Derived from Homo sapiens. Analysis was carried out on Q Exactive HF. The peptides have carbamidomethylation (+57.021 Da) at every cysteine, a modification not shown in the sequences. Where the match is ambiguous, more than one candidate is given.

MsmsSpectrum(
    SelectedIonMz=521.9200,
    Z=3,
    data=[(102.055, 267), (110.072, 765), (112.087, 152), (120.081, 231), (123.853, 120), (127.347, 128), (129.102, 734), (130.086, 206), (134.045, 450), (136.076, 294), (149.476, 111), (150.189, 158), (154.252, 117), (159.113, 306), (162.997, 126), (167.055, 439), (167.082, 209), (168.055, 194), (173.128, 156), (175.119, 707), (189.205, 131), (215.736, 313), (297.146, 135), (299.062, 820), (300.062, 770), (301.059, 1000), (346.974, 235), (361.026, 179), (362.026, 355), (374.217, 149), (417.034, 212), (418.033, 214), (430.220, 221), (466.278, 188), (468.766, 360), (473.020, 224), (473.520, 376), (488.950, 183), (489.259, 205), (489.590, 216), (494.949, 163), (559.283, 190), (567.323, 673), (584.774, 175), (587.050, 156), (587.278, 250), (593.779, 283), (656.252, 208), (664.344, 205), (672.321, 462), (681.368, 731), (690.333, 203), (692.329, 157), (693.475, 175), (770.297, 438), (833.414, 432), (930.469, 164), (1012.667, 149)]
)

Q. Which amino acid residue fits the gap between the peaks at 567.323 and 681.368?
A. The observed gap, 114.045, agrees with the residue mass of asparagine (N), 114.043.

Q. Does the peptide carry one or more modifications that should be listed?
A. Yes - phosphorylation on S3.

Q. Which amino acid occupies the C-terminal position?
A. It is arginine (R).

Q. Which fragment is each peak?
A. 112.09: imm(R-NH3); 120.08: imm(F); 136.08: imm(Y); 175.12: y1; 430.22: b4-H3PO4; 466.28: y3; 489.26: prec-H3PO4³⁺; 489.59: prec-H3PO4³⁺ iso1; 567.32: y4; 656.25: b6; 664.34: y5-NH3; 672.32: b7-H3PO4; 681.37: y5; 770.30: b7

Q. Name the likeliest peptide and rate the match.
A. GRS(ph)FAGNLNTYKR (confident, 99%)

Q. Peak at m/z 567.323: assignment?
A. For m/z 567.323, the assignment is y4: the last 4 residues (TYKR), charge 1+.